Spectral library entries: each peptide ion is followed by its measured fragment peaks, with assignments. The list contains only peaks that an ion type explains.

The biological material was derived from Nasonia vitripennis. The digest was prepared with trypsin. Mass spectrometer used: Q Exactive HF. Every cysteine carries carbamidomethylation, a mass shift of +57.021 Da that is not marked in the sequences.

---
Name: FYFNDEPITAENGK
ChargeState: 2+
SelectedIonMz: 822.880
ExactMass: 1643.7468
x: [120.081, 129.102, 130.086, 136.076, 147.113, 197.129, 204.134, 215.139, 262.119, 283.144, 311.138, 318.179, 377.144, 447.216, 512.271, 518.257, 619.305, 812.417, 829.441, 940.466, 958.476, 1073.516, 1187.546, 1334.620]
rel_int: [71, 58, 10, 85, 21, 8, 8, 8, 15, 100, 47, 19, 16, 18, 8, 25, 34, 9, 85, 10, 17, 20, 28, 23]
annotation: ["imm(F)", "y1-H2O", "y1-NH3", "imm(Y)", "y1", "int. IT-H2O", "y2", "int. IT", "int. FN", "a2", "b2", "y3", "int. FND", "y4", "int. PITAE", "y5", "y6", "y8-NH3", "y8", "y9-H2O", "y9", "y10", "y11", "y12"]
Certainty: high

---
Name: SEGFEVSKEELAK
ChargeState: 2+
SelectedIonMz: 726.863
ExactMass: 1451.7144
x: [102.056, 120.081, 129.102, 130.087, 147.113, 189.086, 201.123, 217.081, 218.149, 274.102, 331.234, 590.312, 609.294, 618.826, 804.448, 903.500, 1032.556, 1236.640]
rel_int: [5, 9, 100, 12, 22, 13, 14, 13, 10, 13, 5, 5, 6, 16, 19, 13, 14, 8]
annotation: ["imm(E)", "imm(F)", "y1-H2O", "y1-NH3", "y1", "a2", "y2-NH3", "b2", "y2", "b3", "y3", "y10^2+", "b11-H2O^2+", "y11^2+", "y7", "y8", "y9", "y11"]
Certainty: high

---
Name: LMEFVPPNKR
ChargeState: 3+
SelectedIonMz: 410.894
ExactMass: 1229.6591
x: [86.097, 104.053, 120.081, 169.133, 175.119, 197.128, 217.137, 233.096, 245.132, 249.123, 259.107, 261.090, 277.118, 306.184, 374.173, 408.158, 437.251, 493.773, 514.309, 594.333, 611.361, 710.429, 857.500]
rel_int: [97, 10, 20, 70, 18, 5, 46, 8, 10, 20, 8, 20, 26, 67, 4, 16, 5, 5, 32, 5, 100, 11, 9]
annotation: ["imm(L/I)", "imm(M)", "imm(F)", "int. VP-CO", "y1", "int. VP", "a2", "int. ME-CO", "b2", "int. EF-CO", "int. EF-H2O", "int. ME", "int. EF", "y5^2+", "b3", "int. MEF", "int. PPNK", "y8^2+", "y4", "y5-NH3", "y5", "y6", "y7"]
Certainty: high

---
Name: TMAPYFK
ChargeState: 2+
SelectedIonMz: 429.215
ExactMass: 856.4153
x: [70.066, 74.061, 84.081, 104.053, 120.081, 129.102, 130.086, 136.076, 147.112, 205.100, 233.095, 294.180, 457.242, 554.297, 625.335]
rel_int: [100, 25, 56, 10, 62, 86, 26, 46, 48, 57, 22, 21, 8, 23, 16]
annotation: ["imm(P)", "a1", "imm(K-NH3)", "imm(M)", "imm(F)", "y1-H2O", "y1-NH3", "imm(Y)", "y1", "a2", "b2", "y2", "y3", "y4", "y5"]
Certainty: high